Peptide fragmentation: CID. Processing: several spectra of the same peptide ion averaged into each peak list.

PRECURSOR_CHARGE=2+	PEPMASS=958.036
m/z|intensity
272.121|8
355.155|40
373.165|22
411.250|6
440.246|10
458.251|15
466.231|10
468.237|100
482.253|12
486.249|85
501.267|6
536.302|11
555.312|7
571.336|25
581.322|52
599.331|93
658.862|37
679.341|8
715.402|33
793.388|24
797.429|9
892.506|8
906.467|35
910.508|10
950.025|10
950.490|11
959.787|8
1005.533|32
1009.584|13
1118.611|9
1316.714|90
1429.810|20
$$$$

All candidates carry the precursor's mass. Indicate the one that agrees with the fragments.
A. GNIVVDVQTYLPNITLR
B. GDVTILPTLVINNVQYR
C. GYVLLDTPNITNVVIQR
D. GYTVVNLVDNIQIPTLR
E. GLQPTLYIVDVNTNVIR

GDVTILPTLVINNVQYR, listed as B.

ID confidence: confident
Fragment matches: 272.121 (b3+), 355.155 (b4-H2O+), 373.165 (b4+), 411.250 (int. PTLV), 458.251 (a5+), 466.231 (y3+), 468.237 (b5-H2O+), 486.249 (b5+), 571.336 (a6+), 581.322 (b6-H2O+), 599.331 (b6+), 658.862 (y11++), 679.341 (y5+), 715.402 (y12++), 793.388 (y6+), 797.429 (b8+), 892.506 (b9-H2O+), 906.467 (y7+), 910.508 (b9+), 1005.533 (y8+), 1009.584 (b10+), 1118.611 (y9+), 1316.714 (y11+), 1429.810 (y12+)